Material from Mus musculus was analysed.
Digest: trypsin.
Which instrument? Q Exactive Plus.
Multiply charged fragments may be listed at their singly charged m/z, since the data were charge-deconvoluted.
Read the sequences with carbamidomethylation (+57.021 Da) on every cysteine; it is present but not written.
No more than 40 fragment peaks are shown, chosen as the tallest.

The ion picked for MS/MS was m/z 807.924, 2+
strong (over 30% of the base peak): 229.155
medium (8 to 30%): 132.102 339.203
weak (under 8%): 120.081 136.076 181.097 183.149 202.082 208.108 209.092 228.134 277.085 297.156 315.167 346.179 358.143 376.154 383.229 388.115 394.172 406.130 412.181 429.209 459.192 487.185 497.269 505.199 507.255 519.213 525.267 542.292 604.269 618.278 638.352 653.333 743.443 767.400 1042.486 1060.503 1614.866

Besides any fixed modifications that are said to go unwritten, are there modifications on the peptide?
Yes. To report: oxidation on M10.

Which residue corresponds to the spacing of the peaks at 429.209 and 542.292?
With a residue mass of 113.084, leucine or isoleucine (L/I) matches the gap of 113.083.

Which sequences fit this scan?
GGISNILEEM(ox)VVQPL, probability 99%

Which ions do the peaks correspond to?
132.10 = y_1; 202.08 = int(SN); 228.13 = b_3; 229.16 = y_2; 277.09 = int(EM(ox)); 297.16 = b_4-H2O; 315.17 = b_4; 339.20 = y_3-H2O; 346.18 = int(M(ox)VV); 358.14 = int(EM(ox)V-H2O); 376.15 = int(EM(ox)V); 388.12 = int(EEM(ox)-H2O); 406.13 = int(EEM(ox)); 412.18 = b_5-NH3; 429.21 = b_5; 505.20 = int(EEM(ox)V); 519.21 = int(LEEM(ox)); 525.27 = b_6-NH3; 542.29 = b_6; 638.35 = b_7-NH3; 767.40 = b_8-NH3; 1042.49 = b_10-H2O; 1060.50 = b_10

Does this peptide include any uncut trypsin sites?
There are none.

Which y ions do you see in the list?
y1 and y2.

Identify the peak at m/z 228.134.
The annotation at m/z 228.134 is b_3, which stands for the first 3 residues (GGI), charge 1+.